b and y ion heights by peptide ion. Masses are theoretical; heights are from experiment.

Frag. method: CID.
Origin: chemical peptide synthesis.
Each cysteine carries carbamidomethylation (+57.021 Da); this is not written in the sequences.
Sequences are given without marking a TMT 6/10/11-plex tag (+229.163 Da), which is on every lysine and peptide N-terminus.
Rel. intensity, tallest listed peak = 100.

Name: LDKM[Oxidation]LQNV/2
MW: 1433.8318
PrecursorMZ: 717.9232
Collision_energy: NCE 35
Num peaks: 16
343.254 10 b1
360.188 3 y3
458.281 67 b2
473.272 3 y4
481.791 7 b4++
538.333 14 b5++
546.800 3 y7++
602.362 41 b6++
620.307 2 y5
659.384 100 b7++
815.539 4 b3
962.575 3 b4
977.565 32 y6
1075.659 5 b5
1092.592 9 y7
1203.717 2 b6

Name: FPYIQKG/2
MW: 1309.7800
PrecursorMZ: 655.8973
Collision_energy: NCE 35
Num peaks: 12
377.239 36 b1
433.297 6 y2
467.782 5 y6++
474.291 1 b2
561.356 9 y3
618.381 11 b6++
637.355 6 b3
674.440 8 y4
750.439 5 b4
837.503 4 y5
878.497 4 b5
934.556 100 y6

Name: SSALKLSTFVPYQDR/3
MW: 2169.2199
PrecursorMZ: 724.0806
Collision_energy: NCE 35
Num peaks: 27
317.202 3 b1
389.198 3 y6++
404.234 6 b2
473.310 42 b5++
475.271 8 b3
529.852 31 b6++
573.368 39 b7++
588.355 6 b4
623.892 39 b8++
678.321 53 y5
697.426 81 b9++
746.961 100 b10++
777.389 11 y6
791.943 8 y11++
795.487 3 b11++
848.485 11 y12++
877.019 8 b12++
884.004 14 y13++
924.457 19 y7
927.520 19 y14++
941.048 11 b13++
998.561 89 b14++
1025.505 17 y8
1112.537 17 y9
1225.621 11 y10
1393.846 3 b9
1492.914 8 b10

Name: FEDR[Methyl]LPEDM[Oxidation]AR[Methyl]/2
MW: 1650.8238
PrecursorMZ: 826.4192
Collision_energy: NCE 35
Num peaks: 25
260.172 1 y2
326.142 2 y5++
377.239 3 b1
407.207 26 y3
501.285 1 b6++
506.281 12 b2
516.269 22 y8++
522.234 10 y4
565.806 2 b7++
573.782 18 y9++
621.308 52 b3
623.319 14 b8++
638.304 2 y10++
696.837 2 b9++
732.356 3 b10++
748.329 17 y6
791.425 10 b4
861.413 6 y7
904.509 9 b5
1001.562 2 b6
1031.530 22 y8
1130.604 22 b7
1146.557 5 y9
1245.631 100 b8
1463.704 6 b10

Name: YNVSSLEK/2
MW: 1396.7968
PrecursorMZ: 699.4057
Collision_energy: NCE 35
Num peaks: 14
376.276 59 y1
393.234 40 b1
505.318 33 y2
507.276 69 b2
606.345 55 b3
618.402 20 y3
693.377 10 b4
705.434 16 y4
780.409 19 b5
792.466 100 y5
891.535 35 y6
893.493 22 b6
1005.578 61 y7
1022.536 46 b7

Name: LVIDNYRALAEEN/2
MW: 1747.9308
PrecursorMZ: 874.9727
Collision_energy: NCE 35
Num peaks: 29
343.254 42 b1
401.706 20 y7++
442.323 36 b2
483.238 2 y8++
552.324 10 b7++
555.407 12 b3
575.267 4 y5
587.843 22 b8++
597.773 8 y10++
644.385 22 b9++
646.304 6 y6
654.315 4 y11++
670.434 100 b4
679.903 18 b10++
703.849 6 y12++
744.425 58 b11++
784.477 42 b5
802.405 10 y7
808.946 48 b12++
947.540 10 b6
965.469 8 y8
1079.512 40 y9
1103.641 4 b7
1174.678 4 b8
1194.539 10 y10
1287.762 2 b9
1307.623 14 y11
1358.799 4 b10
1406.691 14 y12

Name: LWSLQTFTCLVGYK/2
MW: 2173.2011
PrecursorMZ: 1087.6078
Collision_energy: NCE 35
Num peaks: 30
343.254 19 b1
376.276 52 y1
529.334 14 b2
539.339 10 y2
596.361 67 y3
608.833 14 y8++
616.366 29 b3
695.429 29 y4
723.387 10 y10++
729.450 24 b4
808.513 24 y5
823.445 5 y12++
857.508 48 b5
916.484 10 y13++
958.556 57 b6
968.544 29 y6
1069.591 100 y7
1105.624 14 b7
1206.672 19 b8
1216.660 38 y8
1317.707 43 y9
1366.703 14 b9
1445.766 38 y10
1479.787 19 b10
1558.850 14 y11
1578.855 33 b11
1635.877 10 b12
1645.882 33 y12
1798.940 19 b13
1831.961 24 y13

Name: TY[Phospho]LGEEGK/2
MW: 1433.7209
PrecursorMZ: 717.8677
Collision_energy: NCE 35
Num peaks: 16
331.218 21 b1
376.276 61 y1
431.248 3 y6++
433.297 100 y2
552.762 4 y7++
562.340 69 y3
574.248 24 b2
687.332 63 b3
691.382 46 y4
744.353 20 b4
748.404 64 y5
861.488 42 y6
873.396 59 b5
1002.438 89 b6
1059.460 32 b7
1104.518 26 y7

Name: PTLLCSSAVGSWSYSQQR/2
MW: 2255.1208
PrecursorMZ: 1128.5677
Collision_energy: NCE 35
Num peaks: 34
428.271 19 b2
431.236 2 y3
518.268 8 y4
541.355 33 b3
654.439 42 b4
678.321 2 y12++
681.331 8 y5
721.837 2 y13++
768.363 19 y6
801.852 4 y14++
814.469 25 b5
858.394 2 y15++
901.501 19 b6
954.443 17 y7
965.460 4 y17++
988.534 31 b7
1041.475 40 y8
1059.571 40 b8
1098.496 100 y9
1158.639 50 b9
1197.565 29 y10
1215.661 12 b10
1268.602 21 y11
1302.693 15 b11
1355.634 19 y12
1442.666 29 y13
1488.772 6 b12
1575.804 6 b13
1602.697 38 y14
1715.781 21 y15
1738.867 4 b14
1828.865 4 y16
1929.912 4 y17
1953.958 2 b16

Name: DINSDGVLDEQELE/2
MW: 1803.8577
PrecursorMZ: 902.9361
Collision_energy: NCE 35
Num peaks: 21
345.197 7 b1
390.187 3 y3
458.281 10 b2
518.246 21 y4
572.324 14 b3
647.288 10 y5
659.356 14 b4
762.315 31 y6
774.383 28 b5
831.405 14 b6
875.399 52 y7
930.473 100 b7
1031.489 14 y9
1043.557 93 b8
1146.516 7 y10
1158.584 34 b9
1233.548 7 y11
1287.627 59 b10
1347.591 7 y12
1415.685 21 b11
1544.728 24 b12

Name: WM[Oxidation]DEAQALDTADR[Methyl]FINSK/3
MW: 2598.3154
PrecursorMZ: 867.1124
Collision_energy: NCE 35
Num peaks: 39
289.179 11 y3++
345.721 1 y4++
376.276 7 y1
416.250 8 b1
463.308 6 y2
504.314 64 y6++
561.827 4 y7++
563.285 5 b2
577.351 16 y3
597.346 5 y8++
647.869 97 y9++
678.312 29 b3
690.435 15 y4
705.383 6 y10++
761.925 6 y11++
797.444 9 y12++
807.354 11 b4
837.503 23 y5
878.392 4 b5
881.917 2 b13++
896.991 16 y14++
955.451 3 b14++
961.513 100 y15++
1006.450 5 b6
1007.620 7 y6
1011.993 2 b15++
1019.026 10 y16++
1069.015 7 b16++
1077.487 9 b7
1092.544 9 y17++
1112.531 4 b17++
1122.647 3 y7
1190.571 54 b8
1193.684 2 y8
1294.732 4 y9
1305.598 24 b9
1409.759 2 y10
1592.710 11 b12
1593.880 7 y12